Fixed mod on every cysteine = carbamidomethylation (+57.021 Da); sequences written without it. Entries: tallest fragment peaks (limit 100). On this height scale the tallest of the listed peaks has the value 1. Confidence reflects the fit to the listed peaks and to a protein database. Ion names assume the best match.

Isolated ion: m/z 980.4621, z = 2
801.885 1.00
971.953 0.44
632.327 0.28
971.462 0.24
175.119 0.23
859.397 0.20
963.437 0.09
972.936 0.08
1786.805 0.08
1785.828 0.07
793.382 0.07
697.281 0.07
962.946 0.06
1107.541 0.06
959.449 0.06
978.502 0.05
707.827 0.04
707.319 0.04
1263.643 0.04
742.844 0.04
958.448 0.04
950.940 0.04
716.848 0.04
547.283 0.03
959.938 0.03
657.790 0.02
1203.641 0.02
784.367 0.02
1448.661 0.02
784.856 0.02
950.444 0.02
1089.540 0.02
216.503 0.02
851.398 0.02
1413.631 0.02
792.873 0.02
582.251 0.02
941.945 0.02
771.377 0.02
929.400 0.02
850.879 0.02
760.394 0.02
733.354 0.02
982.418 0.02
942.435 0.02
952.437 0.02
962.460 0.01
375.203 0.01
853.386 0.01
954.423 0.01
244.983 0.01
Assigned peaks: 175.119: y1 +R; 375.203: y3 +AE; 547.283: y5 +AT; 760.394: y7 +NV; 978.502: y9 +AF; 1107.541: y10 +E; 1263.643: y11 +R; 632.327: y11++; 733.354: y13++ +SD; 801.885: y14++ +H; 859.397: y15++ +D; 582.251: b5; 697.281: b6 +D; 853.386: b7 +R; 982.418: b8 +E; 657.790: b11++ +AFN; 1413.631: b12 +V; 707.319: b12++; 742.844: b13++ +A; 1089.540: y10-H2O; 1448.661: y13-NH3; 792.873: y14-H2O++; 850.879: y15-NH3++; 784.367: b14-H2O++; 784.856: b14-NH3++; 954.423: a8; 971.462: precursor-H2O++; 971.953: precursor-NH3++; 707.827: b12++ isotope
Match: LEDHSDREAFNVATAER
Reliability: 0.99
Lower-ranked matches: none close
Formula: C81H126N26O31
Precursor mass error: +0.7 ppm
Source protein: Phosphoribosylglycinamide formyltransferase (purN, Q0RRJ5)
Residues: 60-76
Taxon: Frankia alni
Precursor neutral mass: 1958.910 Da
Residues the ladder does not order: L1-E2, A9-F10, A15-E16

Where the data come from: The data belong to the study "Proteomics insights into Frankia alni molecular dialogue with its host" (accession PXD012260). Sampled organism(s): Frankia alni ACN14a. The sample: strain: ACN14a. Proteolytic enzyme: trypsin. MS used: Q Exactive.